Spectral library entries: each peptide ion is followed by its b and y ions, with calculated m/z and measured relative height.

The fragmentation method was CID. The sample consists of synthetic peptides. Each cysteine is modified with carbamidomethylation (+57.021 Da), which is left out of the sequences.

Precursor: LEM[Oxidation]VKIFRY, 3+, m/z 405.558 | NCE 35
182.0812: 5% (y1)
243.1339: 18% (b2)
299.6710: 12% (y4^2)
309.1700: 5% (b5^2)
338.1823: 2% (y2)
363.7185: 6% (y5^2)
365.7120: 4% (b6^2)
390.1693: 13% (b3)
413.2527: 3% (y6^2)
485.2507: 16% (y3)
486.7704: 83% (y7^2)
489.2378: 6% (b4)
517.2968: 3% (b8^2)
551.2917: 100% (y8^2)
598.3348: 16% (y4)
617.3327: 4% (b5)

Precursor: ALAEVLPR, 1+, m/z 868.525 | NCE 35
256.1656: 3% (b3)
272.1717: 10% (y2)
385.2082: 17% (b4)
484.2766: 100% (b5)
597.3607: 13% (b6)
613.3668: 3% (y5)
684.4039: 5% (y6)
694.4134: 3% (b7)
797.4880: 5% (y7)

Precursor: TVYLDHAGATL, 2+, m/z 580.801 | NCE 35
201.1234: 25% (b2)
233.1496: 14% (y2)
304.1867: 2% (y3)
364.1867: 10% (b3)
365.1819: 1% (b6^2)
432.2453: 3% (y5)
464.7298: 2% (b9^2)
477.2708: 7% (b4)
480.7429: 46% (y9^2)
515.2536: 27% (b10^2)
530.2771: 2% (y10^2)
569.3042: 2% (y6)
592.2977: 1% (b5)
684.3311: 17% (y7)
729.3566: 3% (b6)
797.4152: 16% (y8)
800.3937: 3% (b7)
857.4152: 4% (b8)
928.4523: 23% (b9)
960.4785: 100% (y9)
1029.5000: 8% (b10)

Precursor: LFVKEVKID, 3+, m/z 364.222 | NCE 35
134.0448: 2% (y1)
247.1288: 2% (y2)
261.1598: 17% (b2)
309.1865: 1% (b5^2)
358.7207: 5% (b6^2)
375.2238: 2% (y3)
415.7527: 100% (y7^2)
422.7682: 3% (b7^2)
474.2922: 3% (y4)
479.3102: 2% (b8^2)
489.2870: 82% (y8^2)
603.3348: 7% (y5)
731.4298: 2% (y6)

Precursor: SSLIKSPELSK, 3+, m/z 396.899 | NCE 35
147.1128: 8% (y1)
175.0713: 17% (b2)
234.1448: 1% (y2)
287.1658: 8% (y5^2)
288.1554: 5% (b3)
330.6818: 6% (y6^2)
347.2289: 4% (y3)
357.2133: 2% (b7^2)
421.7346: 2% (b8^2)
451.2713: 66% (y8^2)
476.2715: 5% (y4)
478.2766: 2% (b9^2)
507.8133: 100% (y9^2)
521.7926: 2% (b10^2)
529.3344: 2% (b5)
551.3293: 13% (y10^2)
573.3243: 4% (y5)
616.3665: 1% (b6)
660.3563: 6% (y6)
788.4512: 1% (y7)

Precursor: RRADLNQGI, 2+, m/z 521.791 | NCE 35
189.1234: 4% (y2)
250.1404: 11% (b4^2)
313.2095: 16% (b2)
317.1819: 11% (y3)
363.7039: 13% (b6^2)
384.2466: 7% (b3)
427.7332: 22% (b7^2)
431.2249: 11% (y4)
443.7407: 11% (y8^2)
456.2439: 44% (b8^2)
499.2736: 100% (b4)
544.3090: 20% (y5)
612.3576: 4% (b5)
726.4006: 2% (b6)
886.4741: 4% (y8)

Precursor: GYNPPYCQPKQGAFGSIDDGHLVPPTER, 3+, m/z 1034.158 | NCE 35
474.7667: 1% (y8^2)
502.2620: 2% (y4)
503.2774: 1% (y9^2)
560.7909: 5% (y10^2)
599.3148: 90% (y5)
618.3044: 1% (y11^2)
692.3038: 2% (b6)
698.3832: 17% (y6)
746.8732: 1% (y14^2)
804.8668: 1% (b14^2)
811.4672: 10% (y7)
820.4073: 2% (y15^2)
852.3345: 3% (b7)
876.8936: 2% (b16^2)
884.4366: 2% (y17^2)
933.4356: 5% (b17^2)
948.5261: 3% (y8)
980.3931: 8% (b8)
990.9491: 5% (b18^2)
1005.5476: 10% (y9)
1012.5134: 10% (y19^2)
1048.4625: 1% (b19^2)
1061.0398: 8% (y20^2)
1076.9733: 2% (b20^2)
1077.4458: 2% (b9)
1120.5746: 6% (y10)
1145.5027: 9% (b21^2)
1202.0448: 23% (b22^2)
1205.5408: 8% (b10)
1235.6014: 7% (y11)
1251.5790: 100% (b23^2)
1286.6161: 2% (y23^2)
1300.1053: 1% (b24^2)
1335.1425: 14% (y24^2)
1348.6855: 1% (y12)
1383.6688: 24% (y25^2)
1463.6769: 5% (b27^2)
1492.7390: 1% (y14)
1608.7263: 1% (b14)
1665.7478: 1% (b15)

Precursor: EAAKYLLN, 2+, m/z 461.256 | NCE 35
133.0608: 59% (y1)
200.6132: 15% (b4^2)
201.0870: 15% (b2)
246.1448: 93% (y2)
359.2289: 19% (y3)
361.2158: 15% (y6^2)
396.7343: 15% (y7^2)
522.2922: 100% (y4)
650.3872: 19% (y5)
676.3665: 11% (b6)
721.4243: 19% (y6)
789.4505: 26% (b7)

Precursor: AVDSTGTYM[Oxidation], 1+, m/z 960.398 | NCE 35
329.1166: 17% (y2)
430.1642: 11% (y3)
474.2195: 11% (b5)
487.1857: 20% (y4)
531.2409: 5% (b6)
588.2334: 35% (y5)
632.2886: 38% (b7)
675.2654: 31% (y6)
790.2924: 40% (y7)
795.3519: 100% (b8)